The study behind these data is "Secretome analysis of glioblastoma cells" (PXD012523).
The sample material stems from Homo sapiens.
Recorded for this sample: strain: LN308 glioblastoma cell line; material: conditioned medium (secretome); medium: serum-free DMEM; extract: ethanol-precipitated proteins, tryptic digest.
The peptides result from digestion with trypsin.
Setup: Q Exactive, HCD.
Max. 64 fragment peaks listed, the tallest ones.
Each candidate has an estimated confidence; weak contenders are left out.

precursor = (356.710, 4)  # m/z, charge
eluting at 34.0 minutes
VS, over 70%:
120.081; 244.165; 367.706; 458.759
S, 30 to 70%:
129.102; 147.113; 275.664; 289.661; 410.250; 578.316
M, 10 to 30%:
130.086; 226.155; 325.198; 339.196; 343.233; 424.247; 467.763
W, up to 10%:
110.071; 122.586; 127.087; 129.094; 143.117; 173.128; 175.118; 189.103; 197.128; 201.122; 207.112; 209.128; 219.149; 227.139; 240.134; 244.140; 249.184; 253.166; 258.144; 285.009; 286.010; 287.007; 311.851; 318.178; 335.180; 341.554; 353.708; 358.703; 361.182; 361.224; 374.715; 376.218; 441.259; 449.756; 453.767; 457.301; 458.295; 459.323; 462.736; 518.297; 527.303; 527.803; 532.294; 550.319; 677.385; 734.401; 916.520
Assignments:
y2: 244.165
F immonium: 120.081
b7^2: 367.706
b9-H2O^2: 458.759
b5^2: 289.661
b5: 578.316
y1: 147.113
y1-H2O: 129.102
b6^2: 339.196
y1-NH3: 130.086
b9^2: 467.763
y2-H2O: 226.155
b8^2: 424.247
y3: 343.233
b7: 734.401
b6: 677.385
b9-H2O: 916.520
b2-NH3^2: 127.087
int(VP): 197.128
y2^2: 122.586
int(IS): 201.122
b10-H2O^2: 532.294
H immonium: 110.071
a5: 550.319
int(GIS): 258.144
b2-NH3: 253.166
b4: 441.259
b7-H2O^2: 358.703
int(GIS-H2O): 240.134
y2-NH3: 227.139
int(IS-CO): 173.128
Suggested sequence: LRNGHVGISFVPK
Confidence: very strong
Chemical formula: C65H106N20O16
Monoisotopic mass: 1422.8096 Da
Matched intensity: 78%
Protein match: Filamin-A (FLNA, P21333)
Protein positions: 2002-2014
Organism: Homo sapiens
Precursor neutral mass: 1422.811 Da